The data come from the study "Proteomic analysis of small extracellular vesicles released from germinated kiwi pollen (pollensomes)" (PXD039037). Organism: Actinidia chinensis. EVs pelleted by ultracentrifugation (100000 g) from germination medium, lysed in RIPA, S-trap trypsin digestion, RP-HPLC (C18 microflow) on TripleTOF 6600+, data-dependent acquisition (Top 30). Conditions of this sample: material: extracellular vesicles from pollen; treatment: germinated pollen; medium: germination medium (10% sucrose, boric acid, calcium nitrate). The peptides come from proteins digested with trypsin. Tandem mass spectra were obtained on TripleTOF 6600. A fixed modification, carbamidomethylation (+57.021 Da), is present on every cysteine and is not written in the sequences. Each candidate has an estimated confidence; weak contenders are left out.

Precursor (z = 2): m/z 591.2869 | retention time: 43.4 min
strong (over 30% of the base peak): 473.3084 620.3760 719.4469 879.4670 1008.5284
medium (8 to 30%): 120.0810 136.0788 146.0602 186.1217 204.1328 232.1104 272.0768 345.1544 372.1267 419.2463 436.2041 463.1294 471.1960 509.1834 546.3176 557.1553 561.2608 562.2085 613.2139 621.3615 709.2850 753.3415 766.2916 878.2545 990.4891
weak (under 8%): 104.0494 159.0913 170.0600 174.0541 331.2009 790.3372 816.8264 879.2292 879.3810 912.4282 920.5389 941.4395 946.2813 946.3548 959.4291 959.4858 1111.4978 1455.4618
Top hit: (+42.01)-MECVFGLVGK
ID confidence: confident, 99%
Modifications: acetylation on the N-terminus; Theoretical neutral mass: 1180.5621 Da; Precursor mass error: -2.4 ppm; Bond coverage: 8 of 9; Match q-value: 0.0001
Fragment ions: 204.1328 = y2 +GK; 473.3084 = y5 +GLV; 620.3760 = y6 +F; 719.4469 = y7 +V; 879.4670 = y8 +C; 1008.5284 = y9 +E; 463.1294 = b3 +(+42.01)-MEC; 562.2085 = b4 +V; 766.2916 = b6 +FG; 879.3810 = b7 +L; 990.4891 = y9-H2O; 120.0810 = imm F